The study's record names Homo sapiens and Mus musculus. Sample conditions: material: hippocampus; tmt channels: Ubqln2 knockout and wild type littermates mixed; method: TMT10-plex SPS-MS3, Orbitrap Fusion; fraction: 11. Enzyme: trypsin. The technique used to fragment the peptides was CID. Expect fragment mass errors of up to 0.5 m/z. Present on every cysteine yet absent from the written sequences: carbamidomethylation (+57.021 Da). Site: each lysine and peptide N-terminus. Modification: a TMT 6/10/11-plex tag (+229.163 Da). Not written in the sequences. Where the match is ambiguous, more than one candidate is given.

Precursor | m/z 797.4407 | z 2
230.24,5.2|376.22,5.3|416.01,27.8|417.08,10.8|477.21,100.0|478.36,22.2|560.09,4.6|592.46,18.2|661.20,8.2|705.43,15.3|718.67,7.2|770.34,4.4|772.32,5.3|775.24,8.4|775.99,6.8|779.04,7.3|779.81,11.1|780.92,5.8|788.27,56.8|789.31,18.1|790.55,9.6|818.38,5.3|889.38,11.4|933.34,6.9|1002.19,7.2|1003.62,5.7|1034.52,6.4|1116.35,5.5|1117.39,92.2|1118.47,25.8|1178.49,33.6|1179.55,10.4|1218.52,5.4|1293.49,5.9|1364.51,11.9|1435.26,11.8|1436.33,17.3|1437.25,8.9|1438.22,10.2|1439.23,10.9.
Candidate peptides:
1. ADGSTQ(deam)VIDTK [95%]
Modifications: deamidation on Q6
Formula: C62[13C]8H118N14[15N]2O25
Calculated mass: 1592.8663 Da
Cleavages seen: 8 of 10
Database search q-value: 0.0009
Organism: Mus musculus
Observed mass: 1592.867 Da
Peak assignments: y1 at 376.22, b2 at 416.01, b2 13C at 417.08, y2 at 477.21, y2 13C at 478.36, b4 at 560.09, y3 at 592.46, b5 at 661.20, y4 at 705.43, b6-H2O at 772.32, precursor-H2O 2+ at 788.27, b7 at 889.38, y6 at 933.34, b8 at 1002.19, y7 at 1034.52, b9 at 1117.39, b9 13C at 1118.47, y9 at 1178.49, y9 13C at 1179.55, b10 at 1218.52, y10 at 1293.49